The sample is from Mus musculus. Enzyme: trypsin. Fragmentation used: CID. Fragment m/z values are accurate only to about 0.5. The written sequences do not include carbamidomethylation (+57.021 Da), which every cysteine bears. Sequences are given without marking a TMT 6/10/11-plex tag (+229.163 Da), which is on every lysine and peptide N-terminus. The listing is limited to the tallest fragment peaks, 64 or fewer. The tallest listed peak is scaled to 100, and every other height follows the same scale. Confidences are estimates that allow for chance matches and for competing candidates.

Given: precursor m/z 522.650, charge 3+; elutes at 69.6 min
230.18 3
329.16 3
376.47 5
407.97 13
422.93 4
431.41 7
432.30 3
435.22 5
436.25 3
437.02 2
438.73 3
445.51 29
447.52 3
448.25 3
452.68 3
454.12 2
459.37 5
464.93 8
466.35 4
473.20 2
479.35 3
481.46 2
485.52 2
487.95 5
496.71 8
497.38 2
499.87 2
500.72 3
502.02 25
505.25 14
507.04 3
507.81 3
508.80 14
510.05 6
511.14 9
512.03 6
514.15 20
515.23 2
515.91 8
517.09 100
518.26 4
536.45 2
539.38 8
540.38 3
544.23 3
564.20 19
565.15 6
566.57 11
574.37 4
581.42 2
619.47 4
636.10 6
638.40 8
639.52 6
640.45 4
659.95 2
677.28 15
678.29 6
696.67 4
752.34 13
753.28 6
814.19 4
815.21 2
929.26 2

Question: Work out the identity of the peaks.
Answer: {"435.22": "y3 +FLR", "564.20": "y4 +E", "677.28": "y5 +L", "407.97": "y6++ +H", "464.93": "y7++ +N", "514.15": "y8++ +V", "329.16": "b1 +V", "539.38": "b3 +PI", "638.40": "b4 +V", "752.34": "b5 +N", "445.51": "b6++ +H", "502.02": "b7++ +L", "566.57": "b8++ +E", "505.25": "y8-H2O++", "540.38": "b3 M+1", "565.15": "y4 M+1", "678.29": "y5 M+1", "753.28": "b5 M+1"}

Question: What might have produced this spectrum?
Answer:
1. VPIVNHLEFLR (prob. 0.99)

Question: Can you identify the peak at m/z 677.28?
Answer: The identity of the m/z 677.28 peak is y5: the last 5 residues (LEFLR), charge 1+.

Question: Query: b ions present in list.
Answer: b1, b3, b4, b5, b6, b7 and b8.

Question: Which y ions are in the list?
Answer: y3, y4, y5, y6, y7 and y8.